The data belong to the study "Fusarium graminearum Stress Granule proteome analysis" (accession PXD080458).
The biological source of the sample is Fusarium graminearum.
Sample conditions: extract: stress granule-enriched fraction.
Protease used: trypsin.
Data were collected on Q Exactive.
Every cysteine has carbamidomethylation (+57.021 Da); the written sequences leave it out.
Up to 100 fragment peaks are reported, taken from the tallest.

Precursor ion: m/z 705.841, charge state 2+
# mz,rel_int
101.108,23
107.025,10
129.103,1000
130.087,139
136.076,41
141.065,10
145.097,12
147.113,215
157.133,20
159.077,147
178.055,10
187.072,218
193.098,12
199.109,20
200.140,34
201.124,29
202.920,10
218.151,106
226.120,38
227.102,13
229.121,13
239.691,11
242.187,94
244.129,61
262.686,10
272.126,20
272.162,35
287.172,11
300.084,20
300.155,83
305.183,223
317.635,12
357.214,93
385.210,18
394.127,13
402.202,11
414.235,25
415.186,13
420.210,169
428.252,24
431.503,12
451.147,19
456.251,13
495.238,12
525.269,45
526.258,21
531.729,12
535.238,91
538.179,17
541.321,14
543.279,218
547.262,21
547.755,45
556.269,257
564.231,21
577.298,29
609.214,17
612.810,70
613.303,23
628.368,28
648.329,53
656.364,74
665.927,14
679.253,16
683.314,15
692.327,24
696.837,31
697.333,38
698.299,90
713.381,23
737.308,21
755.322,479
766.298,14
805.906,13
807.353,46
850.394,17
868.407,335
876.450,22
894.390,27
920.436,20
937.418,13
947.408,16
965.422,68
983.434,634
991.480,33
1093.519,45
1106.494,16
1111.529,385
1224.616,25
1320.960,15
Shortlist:
1) DAIKDIGYDDSAK - 99%
PTMs: none | Chemical formula: C60H95N15O24 | Backbone bonds with an ion: 12 of 12 | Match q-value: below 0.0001 | From protein: S-adenosylmethionine synthase (FUG_LOCUS431796, A0A4U9FA55) | Protein positions: 91-103 | Organism: Gibberella zeae | Order taken from the database: none
Annotated peaks: 147.113 = y1, 218.151 = y2, 305.183 = y3, 420.210 = y4, 535.238 = y5, 698.299 = y6, 755.322 = y7, 868.407 = y8, 983.434 = y9, 1111.529 = y10, 556.269 = y10++, 1224.616 = y11, 612.810 = y11++, 648.329 = y12++, 187.072 = b2, 300.155 = b3, 428.252 = b4, 543.279 = b5, 656.364 = b6, 713.381 = b7, 876.450 = b8, 991.480 = b9, 1106.494 = b10, 129.103 = y1-H2O, 130.087 = y1-NH3, 200.140 = y2-H2O, 201.124 = y2-NH3, 287.172 = y3-H2O, 402.202 = y4-H2O, 737.308 = y7-H2O, 850.394 = y8-H2O, 965.422 = y9-H2O, 1093.519 = y10-H2O, 547.262 = y10-H2O++, 547.755 = y10-NH3++, 525.269 = b5-H2O, 159.077 = a2, 272.162 = a3, 628.368 = a6, 696.837 = prec-H2O++, 697.333 = prec-NH3++, 229.121 = int DI, 242.187 = int IK, 244.129 = int KD, 357.214 = int IKD, 394.127 = int YDD, 414.235 = int KDIG, 451.147 = int GYDD, 101.108 = K immonium, 136.076 = Y immonium